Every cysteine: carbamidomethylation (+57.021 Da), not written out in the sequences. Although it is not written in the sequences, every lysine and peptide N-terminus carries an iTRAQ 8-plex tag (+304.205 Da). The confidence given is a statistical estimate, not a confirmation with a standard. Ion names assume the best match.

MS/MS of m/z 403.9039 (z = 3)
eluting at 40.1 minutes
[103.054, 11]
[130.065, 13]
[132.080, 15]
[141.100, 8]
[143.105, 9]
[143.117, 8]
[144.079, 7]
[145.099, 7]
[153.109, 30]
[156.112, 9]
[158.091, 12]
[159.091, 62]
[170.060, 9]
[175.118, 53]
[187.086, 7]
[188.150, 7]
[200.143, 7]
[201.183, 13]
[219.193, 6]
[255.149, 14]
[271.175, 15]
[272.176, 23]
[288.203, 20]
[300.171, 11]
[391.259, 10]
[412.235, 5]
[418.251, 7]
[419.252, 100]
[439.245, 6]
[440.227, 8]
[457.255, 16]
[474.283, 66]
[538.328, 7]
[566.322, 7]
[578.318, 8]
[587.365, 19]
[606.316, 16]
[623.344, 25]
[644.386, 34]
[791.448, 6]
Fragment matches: 175.118 (y1 +R); 288.203 (y2 +L); 474.283 (y3 +W); 587.365 (y4 +I); 644.386 (y5 +G); 791.448 (y6 +F); 419.252 (b1 +N); 566.322 (b2 +F); 623.344 (b3 +G); 158.091 (y1-NH3); 271.175 (y2-NH3); 457.255 (y3-NH3); 606.316 (b3-NH3); 391.259 (a1); 538.328 (a2); 272.176 (internal IW-CO); 300.171 (internal IW); 159.091 (imm. W)
Assignment: NFGIWLR - very high, 99%
Formula: C51[13C]7H88N15[15N]O12 | Explained intensity: 70% | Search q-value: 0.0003 | From protein: Large ribosomal subunit protein eL20 (Rpl18a, P62717) | Position in protein: 77-83 | Species: Mus musculus | Measured neutral mass: 1208.690 Da | Residues the ladder does not order: none

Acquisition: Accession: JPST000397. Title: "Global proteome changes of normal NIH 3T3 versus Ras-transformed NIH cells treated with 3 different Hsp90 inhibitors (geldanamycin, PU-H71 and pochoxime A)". Sample source (organism): Mus musculus. Conditions of this sample: material: cultured fibroblast cells; time: 24 h treatment; medium: DMEM with 10% fetal bovine serum; mixed in run: normal NIH-3T3 and Ras-transformed NIH-3T3 cells treated with vehicle (DMSO), geldanamycin, PU-H71 or pochoxime A. Digestion enzyme: trypsin. Tandem mass spectra were obtained on TripleTOF 5600.